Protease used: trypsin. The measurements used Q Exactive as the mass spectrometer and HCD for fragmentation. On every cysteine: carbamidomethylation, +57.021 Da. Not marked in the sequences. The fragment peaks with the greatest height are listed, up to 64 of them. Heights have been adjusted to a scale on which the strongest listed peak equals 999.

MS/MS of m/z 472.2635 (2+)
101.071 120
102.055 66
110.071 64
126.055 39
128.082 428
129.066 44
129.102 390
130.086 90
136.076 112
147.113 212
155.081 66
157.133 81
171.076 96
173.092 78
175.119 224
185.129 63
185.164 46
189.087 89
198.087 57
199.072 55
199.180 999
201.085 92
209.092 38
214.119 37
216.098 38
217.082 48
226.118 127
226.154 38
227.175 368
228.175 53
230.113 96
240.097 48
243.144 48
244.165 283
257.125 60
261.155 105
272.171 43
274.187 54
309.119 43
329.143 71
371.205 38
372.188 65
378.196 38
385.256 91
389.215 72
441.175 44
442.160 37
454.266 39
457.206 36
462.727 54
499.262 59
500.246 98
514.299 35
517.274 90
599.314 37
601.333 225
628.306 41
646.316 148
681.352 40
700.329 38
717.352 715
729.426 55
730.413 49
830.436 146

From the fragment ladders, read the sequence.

A neutral mass of 942.512 Da follows from the precursor at m/z 472.2635 with charge 2+.

The y-ion series, read from the C-terminus, with a start of 19.018 (water plus a proton):
y1 147.113: +128.095 = K
y2 261.155: +114.042 = N
y3 389.215: +128.060 = Q
y4 517.274: +128.059 = Q
y5 646.316: +129.042 = E
y6 717.352: +71.036 = A
y7 830.436: +113.084 = L/I
Remainder from the last y ion to MH+: 113.08 = L/I

The matched sequence, LLAEQQNK, has a theoretical mass of 942.513 Da. The steps do not tell L from I, so the letters chosen there are not shown by the ladders.

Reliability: 0.99
Labelled peaks:
101.071  immonium Q
102.055  immonium E
129.102  y1-H2O
130.086  y1-NH3
147.113  y1
157.133  int. LA-CO
173.092  int. AE-CO
185.129  int. LA
199.180  a2
201.085  int. AE
227.175  b2
243.144  y2-H2O
257.125  int. QQ
261.155  y2
329.143  int. AEQ
371.205  y3-H2O
372.188  y3-NH3
389.215  y3
457.206  int. AEQQ
499.262  y4-H2O
500.246  y4-NH3
517.274  y4
628.306  y5-H2O
646.316  y5
700.329  y6-NH3
717.352  y6
830.436  y7